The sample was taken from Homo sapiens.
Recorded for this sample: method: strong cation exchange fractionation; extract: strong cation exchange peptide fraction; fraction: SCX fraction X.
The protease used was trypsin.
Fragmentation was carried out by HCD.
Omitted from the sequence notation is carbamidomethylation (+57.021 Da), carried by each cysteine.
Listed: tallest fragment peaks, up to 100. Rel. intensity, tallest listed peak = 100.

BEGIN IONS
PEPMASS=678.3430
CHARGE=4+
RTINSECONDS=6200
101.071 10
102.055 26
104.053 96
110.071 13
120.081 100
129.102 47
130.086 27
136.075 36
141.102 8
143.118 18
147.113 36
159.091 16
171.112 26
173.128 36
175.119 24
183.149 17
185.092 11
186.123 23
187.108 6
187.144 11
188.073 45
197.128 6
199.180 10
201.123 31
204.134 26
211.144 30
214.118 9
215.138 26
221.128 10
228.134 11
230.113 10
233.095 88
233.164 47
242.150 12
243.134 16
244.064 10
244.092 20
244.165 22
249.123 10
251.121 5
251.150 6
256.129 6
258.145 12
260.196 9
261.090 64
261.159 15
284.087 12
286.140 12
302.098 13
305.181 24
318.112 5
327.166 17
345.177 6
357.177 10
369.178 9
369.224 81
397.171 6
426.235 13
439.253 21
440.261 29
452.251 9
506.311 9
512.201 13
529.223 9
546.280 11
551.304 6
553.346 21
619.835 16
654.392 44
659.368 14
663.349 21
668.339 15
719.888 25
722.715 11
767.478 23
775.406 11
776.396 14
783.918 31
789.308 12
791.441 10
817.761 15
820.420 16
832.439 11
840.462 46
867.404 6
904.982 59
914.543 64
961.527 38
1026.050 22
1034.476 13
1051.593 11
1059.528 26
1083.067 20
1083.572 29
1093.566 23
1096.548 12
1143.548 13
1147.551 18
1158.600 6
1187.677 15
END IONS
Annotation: immonium M = 104.053, a2 = 233.095, b2 = 261.090, y16++ = 904.982, y1-H2O = 129.102, y15++ = 840.462, y17++ = 961.527, y1 = 147.113, y14++ = 783.918, y19++ isotope = 1083.572, y1-NH3 = 130.086, immonium E = 102.055, y13++ = 719.888, y18++ = 1026.050, y12++ = 663.349, y19++ = 1083.067, y11++ = 619.835, immonium H = 110.071, EGD internal = 302.098, GDL internal = 286.140, EGD-H2O internal = 284.087, b7 = 789.308, y14-NH3++ = 775.406, LNE internal = 357.177, immonium Q = 101.071, y2 = 260.196, y10++ = 551.304, b3 = 318.112
Putative peptide: MEGDLNEIEIQLSHANRQAAETLK
Conf.: 99%
Next best: none
Chemical formula: C113H188N34O41S; Monoisotopic mass: 2709.3392 Da; Explained intensity: 37%; Bond coverage: 14 of 23; From protein: Myosin-3 (MYH3, P11055); Position in protein: 1619-1642; Species: Homo sapiens